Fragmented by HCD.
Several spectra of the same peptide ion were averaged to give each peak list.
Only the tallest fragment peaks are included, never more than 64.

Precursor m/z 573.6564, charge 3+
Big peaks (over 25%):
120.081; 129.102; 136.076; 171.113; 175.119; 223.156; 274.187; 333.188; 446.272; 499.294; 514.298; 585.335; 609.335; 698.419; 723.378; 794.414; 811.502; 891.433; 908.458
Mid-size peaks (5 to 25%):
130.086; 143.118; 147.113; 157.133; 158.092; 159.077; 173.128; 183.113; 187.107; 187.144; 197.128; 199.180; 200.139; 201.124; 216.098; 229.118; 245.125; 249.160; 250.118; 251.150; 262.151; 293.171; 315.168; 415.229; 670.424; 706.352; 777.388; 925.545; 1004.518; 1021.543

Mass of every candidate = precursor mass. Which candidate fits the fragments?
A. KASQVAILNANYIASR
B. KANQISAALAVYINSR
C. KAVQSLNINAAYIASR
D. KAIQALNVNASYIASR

KASQVAILNANYIASR, candidate A.

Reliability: almost certain, 99%
Fragment ions: 136.076 (immonium Y), 143.118 (int VA-CO), 158.092 (y1-NH3), 159.077 (int AS), 171.113 (int VA), 175.119 (y1), 183.113 (b2-NH3), 200.139 (b2), 216.098 (int SQ), 245.125 (y2-NH3), 262.151 (y2), 293.171 (b6++), 315.168 (int SQV), 333.188 (y3), 415.229 (b4), 446.272 (y4), 514.298 (b5), 585.335 (b6), 609.335 (y5), 670.424 (a7), 698.419 (b7), 706.352 (y6-NH3), 723.378 (y6), 777.388 (y7-NH3), 794.414 (y7), 811.502 (b8), 891.433 (y8-NH3), 908.458 (y8), 925.545 (b9), 1004.518 (y9-NH3), 1021.543 (y9)